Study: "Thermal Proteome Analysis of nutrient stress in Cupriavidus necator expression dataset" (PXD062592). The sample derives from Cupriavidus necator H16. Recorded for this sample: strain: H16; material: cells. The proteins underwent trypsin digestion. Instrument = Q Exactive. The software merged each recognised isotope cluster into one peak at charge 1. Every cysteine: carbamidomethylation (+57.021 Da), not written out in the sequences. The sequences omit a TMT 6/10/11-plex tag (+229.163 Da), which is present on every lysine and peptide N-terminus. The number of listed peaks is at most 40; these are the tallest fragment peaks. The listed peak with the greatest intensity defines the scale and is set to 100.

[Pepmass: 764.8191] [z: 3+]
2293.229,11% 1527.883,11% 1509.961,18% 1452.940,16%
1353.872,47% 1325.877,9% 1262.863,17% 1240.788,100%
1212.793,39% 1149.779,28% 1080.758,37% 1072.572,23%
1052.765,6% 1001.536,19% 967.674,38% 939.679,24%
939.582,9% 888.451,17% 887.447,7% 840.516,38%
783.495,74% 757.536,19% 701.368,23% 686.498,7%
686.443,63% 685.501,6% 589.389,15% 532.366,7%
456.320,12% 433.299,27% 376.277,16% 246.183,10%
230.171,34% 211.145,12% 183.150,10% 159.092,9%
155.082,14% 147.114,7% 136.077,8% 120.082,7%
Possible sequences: {"VKAPILCLVGPPGVGK": "99%"}
Mods: only the fixed ones | Calculated mass: 2291.4372 Da | Precursor error: -0.7 ppm | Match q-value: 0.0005 | Protein: Lon protease (lon, Q0KBK2) | Position in protein: 350-365 | Species: Cupriavidus necator
Peaks accounted for: internal GP (155.082), internal PI-CO (183.150), internal PI (211.145), intact tag (230.171), y1 (376.277), y2 (433.299), y3 (532.366), y4 (589.389), y5 (686.443), b2 (686.498), b3 (757.536), y6 (783.495), y7 (840.516), y8 (939.582), a5 (939.679), b5 (967.674), a6 (1052.765), b6 (1080.758), a7 (1212.793), b7 (1240.788), a8 (1325.877), b8 (1353.872), b9 (1452.940), b10 (1509.961)